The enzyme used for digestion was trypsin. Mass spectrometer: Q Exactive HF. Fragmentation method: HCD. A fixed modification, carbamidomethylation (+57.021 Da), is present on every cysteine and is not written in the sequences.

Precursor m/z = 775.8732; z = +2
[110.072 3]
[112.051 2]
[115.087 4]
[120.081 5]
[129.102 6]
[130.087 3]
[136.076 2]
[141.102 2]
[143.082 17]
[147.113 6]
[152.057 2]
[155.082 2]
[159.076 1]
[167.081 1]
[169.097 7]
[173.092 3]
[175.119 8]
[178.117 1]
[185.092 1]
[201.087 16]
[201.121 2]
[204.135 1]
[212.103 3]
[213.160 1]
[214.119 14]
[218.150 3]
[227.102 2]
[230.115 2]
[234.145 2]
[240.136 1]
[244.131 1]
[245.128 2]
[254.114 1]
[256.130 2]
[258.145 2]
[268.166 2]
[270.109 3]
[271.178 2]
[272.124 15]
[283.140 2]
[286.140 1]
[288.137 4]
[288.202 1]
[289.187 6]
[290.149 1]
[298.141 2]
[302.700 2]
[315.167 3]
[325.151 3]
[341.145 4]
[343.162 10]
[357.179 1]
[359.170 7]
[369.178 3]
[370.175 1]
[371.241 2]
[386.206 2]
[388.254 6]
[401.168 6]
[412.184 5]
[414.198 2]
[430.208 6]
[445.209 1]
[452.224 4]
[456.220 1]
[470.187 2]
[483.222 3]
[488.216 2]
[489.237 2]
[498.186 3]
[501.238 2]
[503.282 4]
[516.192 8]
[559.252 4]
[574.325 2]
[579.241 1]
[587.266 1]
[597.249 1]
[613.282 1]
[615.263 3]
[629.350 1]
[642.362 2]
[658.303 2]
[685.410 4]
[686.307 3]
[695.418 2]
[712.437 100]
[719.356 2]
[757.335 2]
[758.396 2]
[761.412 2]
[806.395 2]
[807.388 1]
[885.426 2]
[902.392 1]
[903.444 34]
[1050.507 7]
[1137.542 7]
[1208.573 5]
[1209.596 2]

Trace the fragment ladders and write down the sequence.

For the precursor at m/z 775.8732 in charge state 2+, the neutral mass is 1549.732 Da.

The y series goes from the C-terminus, and its starting value is water plus a proton (19.018):
y1 147.113: +128.095 = K
y2 218.150: +71.037 = A
y3 289.187: +71.037 = A
y4 388.254: +99.067 = V
y5 503.282: +115.028 = D
y7 719.356: +216.074 = a gap that could be D + T, or E + S
y8 806.395: +87.039 = S
y9 903.444: +97.049 = P
y10 1050.507: +147.063 = F
y11 1137.542: +87.035 = S
y12 1208.573: +71.031 = A
Interval from the last y ion to the full peptide (MH+): 342.17 = a gap that could be R + W

The b series goes from the N-terminus, and its starting value is a proton (1.007):
b2 143.082: +142.075 = perhaps A + A
b3 214.119: +71.037 = A
b4 343.162: +129.043 = E
b5 414.198: +71.036 = A

Combined: [142.075 Da]AEASFPS[216.074 Da]DVAAK. These steps give only the mass of each gap.

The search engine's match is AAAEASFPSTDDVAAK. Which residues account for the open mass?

AA accounts for the 142.075 gap (calc. 142.074).
TD accounts for the 216.074 gap (calc. 216.075).
The whole peptide comes to 1549.726 Da, against 1549.732 measured.

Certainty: 0.99
What each peak is: 147.113: y1, 218.150: y2, 289.187: y3, 388.254: y4, 503.282: y5, 719.356: y7, 806.395: y8, 903.444: y9, 452.224: y9²⁺, 1050.507: y10, 1137.542: y11, 1208.573: y12, 143.082: b2, 214.119: b3, 343.162: b4, 414.198: b5, 129.102: y1-H2O, 130.087: y1-NH3, 201.121: y2-NH3, 271.178: y3-H2O, 885.426: y9-H2O, 325.151: b4-H2O, 483.222: b6-H2O, 115.087: a2, 315.167: a4, 386.206: a5, 254.114: internal-AAE-H2O, 272.124: internal-AAE, 286.140: internal-PST, 357.179: internal-DVAA, 401.168: internal-PSTD, 516.192: internal-PSTDD, 615.263: internal-PSTDDV, 120.081: imm. F